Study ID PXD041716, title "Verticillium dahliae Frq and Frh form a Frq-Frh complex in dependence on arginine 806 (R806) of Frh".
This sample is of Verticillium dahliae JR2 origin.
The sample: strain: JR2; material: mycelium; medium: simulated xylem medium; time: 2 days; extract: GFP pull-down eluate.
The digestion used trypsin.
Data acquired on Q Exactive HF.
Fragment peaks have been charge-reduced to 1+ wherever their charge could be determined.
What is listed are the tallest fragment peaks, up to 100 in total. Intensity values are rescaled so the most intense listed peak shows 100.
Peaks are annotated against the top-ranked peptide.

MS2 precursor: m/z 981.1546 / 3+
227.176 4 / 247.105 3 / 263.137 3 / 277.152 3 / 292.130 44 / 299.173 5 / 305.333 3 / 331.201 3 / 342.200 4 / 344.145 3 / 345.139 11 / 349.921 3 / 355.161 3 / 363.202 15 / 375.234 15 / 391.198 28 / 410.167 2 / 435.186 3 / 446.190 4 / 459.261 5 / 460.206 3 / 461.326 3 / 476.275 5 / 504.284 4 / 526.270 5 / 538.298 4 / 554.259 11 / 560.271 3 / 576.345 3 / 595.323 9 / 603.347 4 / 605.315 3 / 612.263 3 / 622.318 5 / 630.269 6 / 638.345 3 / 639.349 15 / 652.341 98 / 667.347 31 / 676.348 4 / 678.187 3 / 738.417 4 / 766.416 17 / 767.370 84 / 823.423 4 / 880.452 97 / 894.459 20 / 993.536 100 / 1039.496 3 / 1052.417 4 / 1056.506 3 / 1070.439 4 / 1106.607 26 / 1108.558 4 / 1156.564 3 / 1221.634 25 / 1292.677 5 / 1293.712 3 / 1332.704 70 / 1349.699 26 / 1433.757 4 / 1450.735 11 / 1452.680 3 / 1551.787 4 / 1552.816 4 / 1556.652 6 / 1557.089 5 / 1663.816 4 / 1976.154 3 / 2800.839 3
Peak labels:
* 993.536 = y(9)
* 652.341 = y(6)
* 880.452 = y(8)
* 767.370 = y(7)
* 1332.704 = y(13)-NH3
* 292.130 = b(3)
* 667.347 = b(6)
* 391.198 = b(4)
* 1349.699 = y(13)
* 1106.607 = y(10)
* 1221.634 = y(11)
* 766.416 = b(7)
* 639.349 = a(6)
* 375.234 = y(3)
* 363.202 = a(4)
* 1450.735 = y(14)
* 345.139 = internal TGAD
* 554.259 = b(5)
* 595.323 = y(5)
* 1292.677 = y(12)
* 538.298 = y(4)
* 738.417 = a(7)
* 227.176 = internal IL
* 1551.787 = y(15)
* 342.200 = internal DIL
* 277.152 = internal YL
* 638.345 = y(12)-NH3++
* 1039.496 = b(10)
* 263.137 = internal YV
Likeliest peptide: GAYVYLVSDASTYTTGADILIDGGYTVR
Reliability: 99%
Alternatives: n/a
Modifications: none; Elemental formula: C132H201N31O45; Share of listed intensity explained: 82%; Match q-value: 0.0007; Protein match: L-xylulose reductase (BJF96_g3324, A0A2J8C9H0); Location: 238-265; Precursor neutral mass: 2940.442 Da; Order not fixed by the main ion series: G1-Y3, S8-A10, S11-Y13, T26-R28